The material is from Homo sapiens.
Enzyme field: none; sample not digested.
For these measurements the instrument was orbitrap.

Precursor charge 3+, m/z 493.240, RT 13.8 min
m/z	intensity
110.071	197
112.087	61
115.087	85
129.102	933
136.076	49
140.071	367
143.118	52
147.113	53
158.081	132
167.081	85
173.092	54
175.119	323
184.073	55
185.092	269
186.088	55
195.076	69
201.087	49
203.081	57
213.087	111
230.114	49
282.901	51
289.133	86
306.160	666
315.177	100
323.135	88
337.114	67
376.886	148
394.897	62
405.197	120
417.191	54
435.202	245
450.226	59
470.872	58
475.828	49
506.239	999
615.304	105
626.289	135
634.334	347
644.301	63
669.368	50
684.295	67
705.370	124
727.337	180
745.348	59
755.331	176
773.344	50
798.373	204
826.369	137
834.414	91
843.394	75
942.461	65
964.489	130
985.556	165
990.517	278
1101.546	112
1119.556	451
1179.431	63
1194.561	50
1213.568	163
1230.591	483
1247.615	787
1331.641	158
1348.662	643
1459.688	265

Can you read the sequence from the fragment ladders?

Precursor m/z 493.240 at 3+ works out to 1476.698 Da neutral mass.

From a start of water plus a proton (19.018), the y ions read from the C-terminal end:
y1 175.119: +156.101 = R
y2 306.160: +131.041 = M
y3 435.202: +129.042 = E
y4 506.239: +71.037 = A
y5 634.334: +128.095 = K
y6 705.370: +71.036 = A
y7 834.414: +129.044 = E
y8 990.517: +156.103 = R
y9 1119.556: +129.039 = E
y10 1247.615: +128.059 = Q
y11 1348.662: +101.047 = T
The last y ion falls 129.04 short of MH+, which corresponds to E

b ions, from the N-terminus, starting at a proton (1.007):
b ion 644.301: +643.294 = a gap, left open
b ion 773.344: +129.043 = E

ETQEREAKAEMR is the matched peptide, and its calculated mass is 1476.699 Da.

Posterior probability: 99%
Assignments: 506.239 = y4+, 1247.615 = y10+, 306.160 = y2+, 1348.662 = y11+, 1230.591 = y10-NH3+, 1119.556 = y9+, 634.334 = y5+, 175.119 = y1+, 990.517 = y8+, 435.202 = y3+, 755.331 = b6-H2O+, 1331.641 = y11-NH3+, 826.369 = b7-H2O+, 626.289 = b5-H2O+, 705.370 = y6+, 1101.546 = y9-H2O+, 213.087 = b2-H2O+, 615.304 = y10-H2O++, 834.414 = y7+, 289.133 = y2-NH3+, 644.301 = b5+, 112.087 = imm R-NH3, 450.226 = y11+++, 745.348 = a6+, 173.092 = int(EA-CO), 417.191 = y3-H2O+, 773.344 = b6+, 201.087 = int(EA), 230.114 = int(TQ)